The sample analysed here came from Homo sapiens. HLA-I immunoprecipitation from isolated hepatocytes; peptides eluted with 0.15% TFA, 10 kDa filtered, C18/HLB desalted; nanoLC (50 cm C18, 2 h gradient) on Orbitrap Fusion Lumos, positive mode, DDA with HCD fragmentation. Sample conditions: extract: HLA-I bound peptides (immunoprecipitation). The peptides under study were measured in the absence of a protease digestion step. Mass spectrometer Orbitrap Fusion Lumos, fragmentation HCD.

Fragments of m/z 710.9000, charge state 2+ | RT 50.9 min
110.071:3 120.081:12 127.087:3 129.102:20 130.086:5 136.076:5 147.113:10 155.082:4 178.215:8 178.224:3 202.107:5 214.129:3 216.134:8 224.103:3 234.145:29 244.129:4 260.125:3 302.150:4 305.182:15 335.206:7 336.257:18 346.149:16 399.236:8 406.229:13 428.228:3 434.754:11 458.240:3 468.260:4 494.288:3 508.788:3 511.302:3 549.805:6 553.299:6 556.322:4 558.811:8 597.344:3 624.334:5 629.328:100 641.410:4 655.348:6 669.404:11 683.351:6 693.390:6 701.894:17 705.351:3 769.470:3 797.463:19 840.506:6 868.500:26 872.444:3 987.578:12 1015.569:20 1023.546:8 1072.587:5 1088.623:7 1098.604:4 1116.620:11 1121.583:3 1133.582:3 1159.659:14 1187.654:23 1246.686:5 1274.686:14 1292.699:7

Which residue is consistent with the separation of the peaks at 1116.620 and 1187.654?
Gap: 71.034 | Match: alanine (A) | Residue mass: 71.037

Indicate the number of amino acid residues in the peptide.
14 residues in total.

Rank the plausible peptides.
GRAITGIQAFTASK
Estimated probability: 0.99
Also possible: n/a

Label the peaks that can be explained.
629.33 = b13-NH3 2+; 234.15 = y2; 868.50 = b9; 1187.65 = b12; 1015.57 = b10; 129.10 = y1-H2O; 797.46 = b8; 701.89 = precursor-H2O 2+; 305.18 = y3; 1159.66 = a12; 1274.69 = b13; 406.23 = y4; 120.08 = imm(F); 987.58 = a10; 669.40 = b7; 1116.62 = b11; 434.75 = b9 2+; 147.11 = y1; 558.81 = b11 2+; 1023.55 = y10; 216.13 = y2-H2O; 399.24 = b8 2+; 1088.62 = a11; 335.21 = b7 2+; 840.51 = a9; 553.30 = y5; 549.81 = b11-H2O 2+; 624.33 = y6; 1246.69 = a13; 130.09 = y1-NH3; 641.41 = a7; 1098.60 = b11-H2O; 556.32 = b6; 214.13 = b2; 260.13 = internal TAS; 769.47 = a8

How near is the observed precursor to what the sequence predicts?
We calculate m/z 710.8990, so the error is +1.4 ppm.

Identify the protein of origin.
Glutaryl-CoA dehydrogenase, mitochondrial (GCDH, Q92947), residues 425 to 438.

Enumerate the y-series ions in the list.
y1, y2, y3, y4, y5, y6 and y10.

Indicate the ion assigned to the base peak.
m/z: 629.328 | Ion: b13-NH3 2+ | Description: the first 13 residues (GRAITGIQAFTAS), charge 2+ after loss of ammonia